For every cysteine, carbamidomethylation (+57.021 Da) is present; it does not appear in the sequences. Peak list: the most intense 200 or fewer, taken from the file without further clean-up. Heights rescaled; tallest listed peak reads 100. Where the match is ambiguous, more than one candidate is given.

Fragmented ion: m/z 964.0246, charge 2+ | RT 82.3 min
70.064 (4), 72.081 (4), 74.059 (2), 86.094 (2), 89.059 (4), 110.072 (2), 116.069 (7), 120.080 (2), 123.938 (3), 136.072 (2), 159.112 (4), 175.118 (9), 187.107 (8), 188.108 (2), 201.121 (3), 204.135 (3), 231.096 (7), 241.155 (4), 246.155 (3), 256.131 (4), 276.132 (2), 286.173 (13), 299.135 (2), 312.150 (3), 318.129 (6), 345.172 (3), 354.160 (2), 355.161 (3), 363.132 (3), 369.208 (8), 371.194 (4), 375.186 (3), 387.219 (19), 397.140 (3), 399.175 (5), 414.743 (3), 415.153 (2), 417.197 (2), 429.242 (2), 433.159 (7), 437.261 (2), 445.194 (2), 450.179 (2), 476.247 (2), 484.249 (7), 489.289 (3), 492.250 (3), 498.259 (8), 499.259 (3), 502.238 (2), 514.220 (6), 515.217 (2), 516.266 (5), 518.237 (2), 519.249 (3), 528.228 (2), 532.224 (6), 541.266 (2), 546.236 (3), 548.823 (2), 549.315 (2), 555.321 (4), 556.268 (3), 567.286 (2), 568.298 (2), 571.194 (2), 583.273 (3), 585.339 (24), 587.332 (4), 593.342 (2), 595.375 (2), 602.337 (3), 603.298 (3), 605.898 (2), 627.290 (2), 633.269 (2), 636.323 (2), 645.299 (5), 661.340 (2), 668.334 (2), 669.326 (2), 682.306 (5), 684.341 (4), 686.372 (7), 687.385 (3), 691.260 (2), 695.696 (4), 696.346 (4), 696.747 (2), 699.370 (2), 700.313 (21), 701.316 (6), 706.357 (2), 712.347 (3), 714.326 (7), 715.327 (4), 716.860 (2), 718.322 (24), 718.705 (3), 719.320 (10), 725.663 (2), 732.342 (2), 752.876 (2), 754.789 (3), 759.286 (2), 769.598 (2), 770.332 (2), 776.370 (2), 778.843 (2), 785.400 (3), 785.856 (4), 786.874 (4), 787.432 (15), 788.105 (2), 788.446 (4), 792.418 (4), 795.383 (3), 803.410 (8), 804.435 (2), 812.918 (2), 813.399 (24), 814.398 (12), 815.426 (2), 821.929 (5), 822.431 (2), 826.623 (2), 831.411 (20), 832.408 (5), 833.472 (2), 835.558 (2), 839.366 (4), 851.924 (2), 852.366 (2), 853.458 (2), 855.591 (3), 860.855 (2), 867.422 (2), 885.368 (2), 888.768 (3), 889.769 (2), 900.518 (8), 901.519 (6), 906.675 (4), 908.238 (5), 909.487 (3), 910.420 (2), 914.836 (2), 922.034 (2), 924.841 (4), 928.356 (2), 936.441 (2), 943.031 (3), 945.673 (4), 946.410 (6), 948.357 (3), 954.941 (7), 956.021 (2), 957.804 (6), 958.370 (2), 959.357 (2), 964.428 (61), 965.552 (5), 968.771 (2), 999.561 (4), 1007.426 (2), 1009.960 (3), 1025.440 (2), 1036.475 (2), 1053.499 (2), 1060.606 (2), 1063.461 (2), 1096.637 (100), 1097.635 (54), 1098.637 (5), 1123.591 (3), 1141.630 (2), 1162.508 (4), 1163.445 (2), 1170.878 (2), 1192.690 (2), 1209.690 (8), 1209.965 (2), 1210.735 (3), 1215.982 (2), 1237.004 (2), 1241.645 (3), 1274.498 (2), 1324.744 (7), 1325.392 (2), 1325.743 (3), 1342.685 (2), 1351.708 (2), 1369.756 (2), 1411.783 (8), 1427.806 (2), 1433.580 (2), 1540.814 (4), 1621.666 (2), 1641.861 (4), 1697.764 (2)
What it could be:
1. SVVTESDIPVLTTPIEAR (very high, 99%)
Modified residues: none | Elemental formula: C84H143N21O30 | Precursor error: +1.9 ppm | Cleavages seen: 13 of 17 | Protein match: Universal stress protein (uspA, I3R6W5) | Precursor neutral mass: 1926.035 Da
Labelled peaks:
y1 +R: 175.118
y2 +A: 246.155
y5 +PIE: 585.339
y6 +T: 686.372
y7 +T: 787.432
y8 +L: 900.518
y10 +PV: 1096.637
y10++: 548.823
y12 +DI: 1324.744
y13 +S: 1411.783
y14 +E: 1540.814
y15 +T: 1641.861
b2 +SV: 187.107
b3 +V: 286.173
b4 +T: 387.219
b5 +E: 516.266
b6 +S: 603.298
b7 +D: 718.322
b8 +I: 831.411
b12: 1241.645
b13 +T: 1342.685
y5-NH3: 568.298
y11-NH3: 1192.690
y15-NH3++: 812.918
b4-H2O: 369.208
b5-H2O: 498.259
b7-H2O: 700.313
b8-H2O: 813.399
a2: 159.112
a8: 803.410
int(VT): 201.121
int(TE): 231.096
int(TES): 318.129
int(VTES): 417.197
int(TESD): 433.159
int(ESDI): 445.194
imm P: 70.064
imm V: 72.081
imm T: 74.059
imm L/I: 86.094
b5-H2O isotope: 499.259
b7-H2O isotope: 701.316
b7 isotope: 719.320
b8-H2O isotope: 814.398
b8 isotope: 832.408
y8 isotope: 901.519
y10 isotope: 1097.635
y10 2nd isotope: 1098.637
y12 isotope: 1325.743

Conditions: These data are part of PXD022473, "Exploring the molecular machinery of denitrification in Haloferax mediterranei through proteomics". Organism(s): Haloferax mediterranei ATCC 33500. Digestion was done with trypsin. Fragmentation method: CID.